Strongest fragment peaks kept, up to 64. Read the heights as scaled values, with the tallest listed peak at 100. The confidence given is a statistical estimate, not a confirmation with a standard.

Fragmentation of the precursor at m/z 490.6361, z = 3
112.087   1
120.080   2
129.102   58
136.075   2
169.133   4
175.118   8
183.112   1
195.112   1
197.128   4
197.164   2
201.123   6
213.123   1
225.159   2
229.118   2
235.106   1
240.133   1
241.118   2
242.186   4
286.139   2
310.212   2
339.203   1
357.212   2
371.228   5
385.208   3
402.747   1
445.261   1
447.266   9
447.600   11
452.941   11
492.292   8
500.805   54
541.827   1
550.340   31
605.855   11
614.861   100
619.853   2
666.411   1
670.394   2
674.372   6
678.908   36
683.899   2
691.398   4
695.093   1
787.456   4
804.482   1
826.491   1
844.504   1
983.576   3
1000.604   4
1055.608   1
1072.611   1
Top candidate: IKEVPVIFVNRR (confidence 99%)
PTMs: none | Chemical formula: C68H116N20O16 | Error: -0.9 ppm | Backbone bonds with an ion: 8 of 11 | Neutral mass: 1468.886 Da
Ions assigned:
| m/z | ion |
|---|---|
| 614.861 | y10++ |
| 500.805 | y8++ |
| 678.908 | y11++ |
| 550.340 | y9++ |
| 605.855 | y10-H2O++ |
| 452.941 | y11+++ |
| 492.292 | y8-NH3++ |
| 175.118 | y1 |
| 201.123 | int EV-CO |
| 674.372 | y5-NH3 |
| 371.228 | b3 |
| 1000.604 | y8 |
| 242.186 | b2 |
| 169.133 | int VP-CO |
| 197.128 | int VP |
| 787.456 | y6-NH3 |
| 691.398 | y5 |
| 983.576 | y8-NH3 |
| 120.080 | immonium F |
| 229.118 | int EV |
| 310.212 | int PVI |
| 670.394 | y11-NH3++ |
| 225.159 | b2-NH3 |
| 357.212 | int KEV |
| 339.203 | int KEV-H2O |
| 804.482 | y6 |
| 445.261 | y3 |
| 402.747 | y6++ |
| 541.827 | y9-NH3++ |
| 112.087 | immonium R-NH3 |
| 666.411 | b6 |

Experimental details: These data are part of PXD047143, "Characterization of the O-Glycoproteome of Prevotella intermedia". organism=Prevotella intermedia ATCC 25611 = DSM 20706. Conditions of this sample: strain: ATCC 25611. The peptides come from proteins digested with trypsin. Spectra were acquired on Orbitrap Fusion Lumos.